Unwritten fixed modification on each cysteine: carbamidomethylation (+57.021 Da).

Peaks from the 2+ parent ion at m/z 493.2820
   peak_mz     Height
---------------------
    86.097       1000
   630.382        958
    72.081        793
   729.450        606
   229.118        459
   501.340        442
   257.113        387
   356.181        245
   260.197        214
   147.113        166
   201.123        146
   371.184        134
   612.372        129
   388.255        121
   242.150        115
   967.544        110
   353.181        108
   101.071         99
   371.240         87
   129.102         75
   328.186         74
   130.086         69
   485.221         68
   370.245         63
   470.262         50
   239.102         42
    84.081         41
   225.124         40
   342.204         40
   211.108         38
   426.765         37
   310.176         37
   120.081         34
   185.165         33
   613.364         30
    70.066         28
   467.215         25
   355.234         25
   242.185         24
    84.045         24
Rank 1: [+27.9949]-DIVELQLK (0.85); something unlisted (0.15)
Mods: formylation on the N-terminus
Molecular formula: C44H76N10O15
Monoisotopic mass: 984.5492 Da
Precursor error: +0.3 ppm
Bonds covered: 6 of 7
Residues whose order the peaks leave open: D1-I2
Identified fragments: imm. L/I = 86.097 | y5 = 630.382 | imm. V = 72.081 | y6 = 729.450 | a2 = 229.118 | y4 = 501.340 | b2 = 257.113 | b3 = 356.181 | y2 = 260.197 | y1 = 147.113 | y5-18 = 612.372 | y3 = 388.255 | internal LQ = 242.150 | imm. Q = 101.071 | y1-18 = 129.102 | a3 = 328.186 | y1-17 = 130.086 | b4 = 485.221 | y3-18 = 370.245 | internal VELQ = 470.262 | b2-18 = 239.102 | imm. K-17 = 84.081 | internal IVE = 342.204 | b4-18 = 467.215 | internal LQL = 355.234 | y2-18 = 242.185 | imm. E-18 = 84.045

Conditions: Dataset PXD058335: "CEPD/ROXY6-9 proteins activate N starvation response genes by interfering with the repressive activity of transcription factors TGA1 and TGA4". The sample originates from Arabidopsis thaliana. Roots labeled with 150 µM biotin for 1 h; streptavidin bead enrichment of biotinylated proteins, SDS-PAGE in-gel trypsin digest, C18 StageTip cleanup; nanoLC-MS/MS on Q Exactive HF, DDA top10 HCD. Recorded for this sample: strain: Col-0; material: root; treatment: biotin 150 µM, 1 h; extract: streptavidin pull-down of biotinylated proteins. The digestion used trypsin. The data come from Q Exactive HF. Charge deconvolution was applied to those fragments whose charge was readable.